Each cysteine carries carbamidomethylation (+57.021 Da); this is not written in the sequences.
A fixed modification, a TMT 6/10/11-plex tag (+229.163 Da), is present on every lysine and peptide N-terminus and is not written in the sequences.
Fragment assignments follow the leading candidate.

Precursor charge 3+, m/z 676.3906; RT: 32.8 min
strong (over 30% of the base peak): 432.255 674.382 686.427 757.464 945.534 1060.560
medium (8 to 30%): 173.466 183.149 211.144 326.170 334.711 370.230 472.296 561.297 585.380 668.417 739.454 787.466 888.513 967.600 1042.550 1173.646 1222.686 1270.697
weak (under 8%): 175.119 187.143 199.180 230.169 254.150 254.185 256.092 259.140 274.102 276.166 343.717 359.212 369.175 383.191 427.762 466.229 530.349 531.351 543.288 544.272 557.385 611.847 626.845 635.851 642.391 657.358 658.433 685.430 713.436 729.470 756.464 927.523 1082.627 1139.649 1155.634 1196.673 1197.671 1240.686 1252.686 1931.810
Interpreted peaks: 175.119 y(1), 276.166 y(2), 432.255 y(4), 561.297 y(5), 674.382 y(6), 787.466 y(7), 888.513 y(8), 945.534 y(9), 1060.560 y(10), 1173.646 y(11), 1270.697 y(12), 635.851 y(12) 2+, 359.212 b(1), 472.296 b(2), 585.380 b(3), 686.427 b(4), 757.464 b(5), 967.600 b(7), 1082.627 b(8), 1139.649 b(9), 1240.686 b(10), 259.140 y(2)-NH3, 543.288 y(5)-H2O, 544.272 y(5)-NH3, 657.358 y(6)-NH3, 927.523 y(9)-H2O, 1042.550 y(10)-H2O, 1155.634 y(11)-H2O, 1252.686 y(12)-H2O, 626.845 y(12)-H2O 2+, 668.417 b(4)-H2O, 739.454 b(5)-H2O, 1222.686 b(10)-H2O, 557.385 a(3), 658.433 a(4), 729.470 a(5), 183.149 int. PL-CO, 211.144 int. PL, 256.092 int. DGT-H2O, 274.102 int. DGT, 326.170 int. PLD, 383.191 int. PLDG, 230.169 intact tag
Possible peptides:
* ELITAPLDGTILEGVTR, probability 99%
Mods: only the fixed ones; Theoretical neutral mass: 2026.1513 Da; Precursor error: -0.7 ppm; Intensity explained: 89%; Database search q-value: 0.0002; Source protein: Branched-chain-amino-acid aminotransferase (CTHT_0042870, G0SAN1); Protein positions: 299-315; Protein's organism: Chaetomium thermophilum

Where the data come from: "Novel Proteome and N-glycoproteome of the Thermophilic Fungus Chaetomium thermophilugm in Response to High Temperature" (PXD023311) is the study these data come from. The sample was obtained from Thermochaetoides thermophila. Sample details: strain: CGMCC 3.17990; material: mycelium; medium: CCM medium; time: 3 days growth; temperature: 30, 50 and 55 °C mixed in one TMT set; fraction: 3. Proteolysis: trypsin. For these measurements the instrument was Q Exactive Plus and fragmentation was done by HCD.